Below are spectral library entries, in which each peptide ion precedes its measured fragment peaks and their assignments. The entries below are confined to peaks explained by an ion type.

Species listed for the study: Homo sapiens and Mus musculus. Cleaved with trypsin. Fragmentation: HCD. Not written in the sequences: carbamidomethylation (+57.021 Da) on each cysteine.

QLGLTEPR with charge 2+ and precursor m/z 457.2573
- 175.118(16) (y1)
- 214.155(31) (a2)
- 224.139(14) (b2-H2O)
- 225.122(11) (b2-NH3)
- 255.145(14) (y2-NH3)
- 272.171(74) (y2)
- 401.216(15) (y3)
- 448.254(51) (p-H2O^2)
- 502.262(62) (y4)
- 672.367(100) (y6)
- 785.458(11) (y7)
Confidence: 0.99